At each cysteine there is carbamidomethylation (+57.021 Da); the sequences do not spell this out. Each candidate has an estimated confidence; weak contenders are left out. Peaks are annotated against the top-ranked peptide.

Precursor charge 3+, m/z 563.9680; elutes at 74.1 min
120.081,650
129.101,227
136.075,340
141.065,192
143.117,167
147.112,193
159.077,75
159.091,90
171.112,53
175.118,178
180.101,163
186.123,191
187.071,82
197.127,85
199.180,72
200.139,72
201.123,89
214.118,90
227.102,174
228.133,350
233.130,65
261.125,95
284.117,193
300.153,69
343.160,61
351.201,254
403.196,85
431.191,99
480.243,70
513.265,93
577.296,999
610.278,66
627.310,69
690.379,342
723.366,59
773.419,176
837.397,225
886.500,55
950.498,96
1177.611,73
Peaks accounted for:
m/z 120.081: imm F
m/z 129.101: y1-H2O+
m/z 143.117: GI-CO internal
m/z 147.112: y1+
m/z 159.077: a2+
m/z 171.112: GI internal
m/z 186.123: NV-CO internal
m/z 187.071: b2+
m/z 200.139: LN-CO internal
m/z 214.118: NV internal
m/z 227.102: PE internal
m/z 228.133: LN internal
m/z 233.130: LM[+15.9949]-CO internal
m/z 261.125: LM[+15.9949] internal
m/z 300.153: b3+
m/z 343.160: DLN internal
m/z 351.201: y3+
m/z 431.191: PEGF internal
m/z 480.243: y4+
m/z 513.265: b5+
m/z 577.296: y5+
m/z 610.278: b7-NH3+
m/z 627.310: b7+
m/z 690.379: y6+
m/z 723.366: b8-NH3+
m/z 773.419: y7-CH4SO+
m/z 886.500: y8-CH4SO+
m/z 950.498: y8+
Peptide: ADLNVGGILM[+15.9949]LPEGFK, 0.99
Mass error: +0.8 ppm
Matched intensity: 74%
Backbone bonds with an ion: 10 of 15
Protein: Cytochrome f (petA, A0T0C9)
Location: 97-112
Species: Phaeodactylum tricornutum
Measured neutral mass: 1688.882 Da

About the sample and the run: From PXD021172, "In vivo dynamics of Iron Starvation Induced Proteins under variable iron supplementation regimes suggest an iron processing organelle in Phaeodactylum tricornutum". Sample: Phaeodactylum tricornutum. Conditions of this sample: material: cells. Enzyme: trypsin. The instrument used was Q Exactive Plus.